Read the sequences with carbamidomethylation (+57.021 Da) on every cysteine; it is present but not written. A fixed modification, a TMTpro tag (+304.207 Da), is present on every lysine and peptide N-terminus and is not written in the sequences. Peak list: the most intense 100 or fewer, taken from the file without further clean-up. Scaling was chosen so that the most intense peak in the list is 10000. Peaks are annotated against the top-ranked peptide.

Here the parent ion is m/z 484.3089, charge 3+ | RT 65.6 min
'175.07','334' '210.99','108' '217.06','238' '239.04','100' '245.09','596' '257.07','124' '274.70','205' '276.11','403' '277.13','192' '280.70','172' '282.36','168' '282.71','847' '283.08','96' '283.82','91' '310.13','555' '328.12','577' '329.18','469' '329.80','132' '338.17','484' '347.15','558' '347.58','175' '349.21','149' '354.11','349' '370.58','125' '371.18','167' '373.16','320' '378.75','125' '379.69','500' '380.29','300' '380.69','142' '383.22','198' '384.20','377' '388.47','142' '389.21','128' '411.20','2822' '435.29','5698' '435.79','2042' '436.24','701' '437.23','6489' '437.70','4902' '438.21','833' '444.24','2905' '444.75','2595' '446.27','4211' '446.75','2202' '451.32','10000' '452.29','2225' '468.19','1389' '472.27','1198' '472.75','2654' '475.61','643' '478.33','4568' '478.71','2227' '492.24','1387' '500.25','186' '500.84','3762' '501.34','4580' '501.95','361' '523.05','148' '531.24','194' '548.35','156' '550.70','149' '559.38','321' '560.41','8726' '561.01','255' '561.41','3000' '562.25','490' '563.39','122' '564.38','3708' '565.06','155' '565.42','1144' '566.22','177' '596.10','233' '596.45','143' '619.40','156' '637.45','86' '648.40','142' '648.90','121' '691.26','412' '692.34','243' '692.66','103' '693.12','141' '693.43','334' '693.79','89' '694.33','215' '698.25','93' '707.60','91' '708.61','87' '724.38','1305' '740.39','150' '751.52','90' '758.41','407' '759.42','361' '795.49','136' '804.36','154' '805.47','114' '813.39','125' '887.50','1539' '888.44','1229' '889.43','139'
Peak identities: 451.32 = y1 +K, 564.38 = y2 +I, 282.71 = y2++, 693.43 = y3 +E, 446.27 = y5++ +PT, 560.41 = b3 +GVV, 758.41 = b5 +PT, 379.69 = b5++, 887.50 = b6 +E, 444.24 = b6++, 500.84 = b7++ +I, 435.29 = b6-H2O++, 478.33 = p-H2O+++, 452.29 = y1 M+1
Ranking: {"GVVPTEIK": 0.98}
Modifications: only the fixed ones | Molecular formula: C54[13C]14H117N11[15N]4O18 | Monoisotopic mass: 1449.9052 Da | Error: -0.2 ppm | Bonds covered: 4 of 7 | Taxon: Streptomyces formicae | Observed mass: 1449.905 Da

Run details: The origin of the sample is Streptomyces formicae. The sample: material: whole-cell biomass; medium: SFM agar; time: 5 days growth. The protease here was trypsin. Spectra were acquired by CID fragmentation; the instrument was Orbitrap Eclipse. MS2 resolution: low (0.5 m/z tolerance).